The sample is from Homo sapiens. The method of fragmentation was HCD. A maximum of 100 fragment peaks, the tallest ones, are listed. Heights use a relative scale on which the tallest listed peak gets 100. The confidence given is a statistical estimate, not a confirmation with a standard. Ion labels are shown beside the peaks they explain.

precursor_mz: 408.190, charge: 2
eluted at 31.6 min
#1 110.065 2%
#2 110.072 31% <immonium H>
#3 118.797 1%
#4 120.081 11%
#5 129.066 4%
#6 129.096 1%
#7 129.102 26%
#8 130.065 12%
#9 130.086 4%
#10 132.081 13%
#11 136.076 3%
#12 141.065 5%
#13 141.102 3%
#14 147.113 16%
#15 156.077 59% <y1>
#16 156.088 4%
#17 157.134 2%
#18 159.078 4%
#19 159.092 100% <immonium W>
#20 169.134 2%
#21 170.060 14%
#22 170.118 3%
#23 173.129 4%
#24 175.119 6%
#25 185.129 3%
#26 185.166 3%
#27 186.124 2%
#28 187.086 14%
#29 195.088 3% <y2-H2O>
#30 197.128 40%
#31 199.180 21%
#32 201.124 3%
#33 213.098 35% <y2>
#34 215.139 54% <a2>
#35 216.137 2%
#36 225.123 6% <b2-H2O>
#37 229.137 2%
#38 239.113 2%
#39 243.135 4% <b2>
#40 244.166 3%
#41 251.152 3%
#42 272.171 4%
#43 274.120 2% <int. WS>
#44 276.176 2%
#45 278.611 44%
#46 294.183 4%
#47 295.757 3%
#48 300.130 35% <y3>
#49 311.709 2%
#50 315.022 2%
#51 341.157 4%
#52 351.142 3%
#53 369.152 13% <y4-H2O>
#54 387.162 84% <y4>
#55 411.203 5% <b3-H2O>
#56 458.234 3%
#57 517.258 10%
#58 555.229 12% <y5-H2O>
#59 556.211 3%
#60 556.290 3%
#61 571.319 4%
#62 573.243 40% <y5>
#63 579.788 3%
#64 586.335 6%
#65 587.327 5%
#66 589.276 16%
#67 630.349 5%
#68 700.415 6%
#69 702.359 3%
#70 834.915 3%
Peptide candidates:
1. ELWSSGH, 99%
Mods: none | Elemental formula: C36H50N10O12 | Calculated monoisotopic mass: 814.3610 Da | Share of listed intensity explained: 56% | Cleavages seen: 5 of 6 | Protein's organism: Homo sapiens | Measured neutral mass: 814.365 Da